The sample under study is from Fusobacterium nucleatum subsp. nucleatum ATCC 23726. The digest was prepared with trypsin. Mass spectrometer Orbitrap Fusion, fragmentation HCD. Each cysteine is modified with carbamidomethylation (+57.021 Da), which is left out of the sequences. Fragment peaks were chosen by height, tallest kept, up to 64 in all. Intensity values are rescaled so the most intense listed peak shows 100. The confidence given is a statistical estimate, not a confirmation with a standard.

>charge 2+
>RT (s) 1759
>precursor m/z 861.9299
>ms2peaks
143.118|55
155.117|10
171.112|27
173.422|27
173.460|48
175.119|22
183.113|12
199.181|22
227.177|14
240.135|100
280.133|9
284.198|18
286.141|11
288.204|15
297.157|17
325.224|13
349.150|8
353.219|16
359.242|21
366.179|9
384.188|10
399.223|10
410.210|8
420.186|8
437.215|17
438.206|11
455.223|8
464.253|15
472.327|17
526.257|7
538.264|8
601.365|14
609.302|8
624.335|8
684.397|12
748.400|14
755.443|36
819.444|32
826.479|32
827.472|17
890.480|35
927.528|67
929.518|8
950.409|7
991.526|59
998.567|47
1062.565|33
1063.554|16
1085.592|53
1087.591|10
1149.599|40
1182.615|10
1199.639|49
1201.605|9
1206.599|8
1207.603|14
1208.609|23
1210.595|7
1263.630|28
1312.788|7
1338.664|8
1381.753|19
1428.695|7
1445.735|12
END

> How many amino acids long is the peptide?
Residues: 16.

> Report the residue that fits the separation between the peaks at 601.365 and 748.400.
The gap comes to 147.035. The residue that fits is methionine (M) with oxidation, residue mass 147.035.

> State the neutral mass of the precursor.
1721.845 Da [(m/z − 1.00728) × 2].

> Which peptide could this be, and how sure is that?
  SVCLNSATAAM(ox)ELALR (0.99)

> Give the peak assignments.
175.12 (y1) | 288.20 (y2) | 359.24 (y3) | 472.33 (y4) | 601.37 (y5) | 748.40 (y6) | 755.44 (y7-CH4SO) | 819.44 (y7) | 826.48 (y8-CH4SO) | 890.48 (y8) | 927.53 (y9-CH4SO) | 991.53 (y9) | 998.57 (y10-CH4SO) | 1062.57 (y10) | 1085.59 (y11-CH4SO) | 1149.60 (y11) | 1199.64 (y12-CH4SO) | 1263.63 (y12)